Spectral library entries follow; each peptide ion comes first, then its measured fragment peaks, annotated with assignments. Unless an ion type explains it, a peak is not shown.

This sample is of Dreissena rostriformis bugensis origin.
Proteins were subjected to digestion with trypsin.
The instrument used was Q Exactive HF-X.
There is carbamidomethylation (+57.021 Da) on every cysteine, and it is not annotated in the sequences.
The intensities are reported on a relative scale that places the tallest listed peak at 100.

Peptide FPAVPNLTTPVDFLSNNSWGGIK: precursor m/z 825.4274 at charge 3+
120.08 : 100 <imm. F>
129.10 : 15 <y1-H2O>
130.09 : 14 <y1-NH3>
147.11 : 22 <y1>
159.09 : 26 <imm. W>
169.10 : 9 <internal PA>
169.13 : 16 <internal VP-CO>
197.13 : 17 <internal VP>
201.12 : 9 <internal LS>
212.10 : 15 <internal PN>
245.13 : 9 <b2>
268.17 : 12 <internal PAV>
312.16 : 83 <internal PVD>
316.17 : 21 <b3>
317.22 : 12 <y3>
325.19 : 11 <internal PNL>
329.18 : 8 <internal NLT>
374.24 : 36 <y4>
387.24 : 17 <a4>
415.24 : 12 <b4>
459.22 : 8 <internal PVDF>
527.28 : 9 <internal PNLTT>
560.32 : 15 <y5>
647.35 : 26 <y6>
761.39 : 18 <y7>
840.46 : 12 <b8>
875.44 : 23 <y8>
923.50 : 22 <b9-H2O>
941.51 : 31 <b9>
945.44 : 20 <y9-NH3>
962.47 : 98 <y9>
1075.55 : 20 <y10>
1252.66 : 21 <b12>
1337.65 : 16 <y12>
How sure: confident

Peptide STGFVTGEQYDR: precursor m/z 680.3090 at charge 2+
101.07 : 10 <imm. Q>
102.06 : 10 <imm. E>
120.08 : 45 <imm. F>
131.08 : 10 <internal TG-CO>
136.08 : 41 <imm. Y>
158.09 : 14 <y1-NH3>
159.08 : 13 <internal TG>
161.09 : 11 <a2>
171.08 : 17 <b2-H2O>
173.13 : 10 <internal VT-CO>
175.12 : 38 <y1>
177.10 : 8 <internal GF-CO>
189.09 : 20 <b2>
201.12 : 19 <internal VT>
205.10 : 10 <internal GF>
228.10 : 32 <b3-H2O>
246.11 : 10 <b3>
365.18 : 26 <a4>
393.18 : 12 <b4>
581.27 : 17 <y4>
710.31 : 9 <y5>
767.33 : 42 <y6>
868.38 : 100 <y7>
967.45 : 48 <y8>
1114.52 : 20 <y9>
1171.55 : 19 <y10>
How sure: confident

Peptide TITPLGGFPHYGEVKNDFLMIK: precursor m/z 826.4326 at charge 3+
110.07 : 13 <imm. H>
120.08 : 30 <imm. F>
129.10 : 23 <y1-H2O>
130.09 : 10 <y1-NH3>
136.08 : 24 <imm. Y>
147.11 : 19 <y1>
171.11 : 17 <internal LG>
183.15 : 32 <internal PL-CO>
187.14 : 100 <a2>
199.11 : 10 <internal TP>
211.14 : 17 <internal PL>
215.14 : 66 <b2>
217.13 : 14 <internal FP-CO>
245.13 : 14 <internal FP>
260.20 : 14 <y2>
262.12 : 8 <internal GGF>
316.19 : 14 <b3>
391.24 : 10 <y3>
651.40 : 7 <y5>
845.94 : 27 <y14^2>
880.45 : 10 <y7>
976.50 : 29 <y17^2>
1008.55 : 10 <y8>
1033.04 : 17 <y18^2>
1081.55 : 17 <y19^2>
1293.68 : 13 <y11>
How sure: confident

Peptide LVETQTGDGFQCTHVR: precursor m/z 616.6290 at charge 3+
101.07 : 21 <imm. Q>
102.06 : 11 <imm. E>
110.07 : 14 <imm. H>
120.08 : 17 <imm. F>
158.09 : 9 <y1-NH3>
175.12 : 37 <y1>
185.17 : 100 <a2>
213.16 : 39 <b2>
274.19 : 15 <y2>
411.25 : 15 <y3>
502.74 : 9 <y8^2>
512.30 : 20 <y4>
639.29 : 12 <y11^2>
672.32 : 33 <y5>
694.32 : 9 <y12-H2O^2>
694.81 : 12 <y12-NH3^2>
800.38 : 31 <y6>
947.45 : 10 <y7>
1004.47 : 27 <y8>
1119.50 : 9 <y9>
1176.52 : 21 <y10>
1277.58 : 20 <y11>
How sure: confident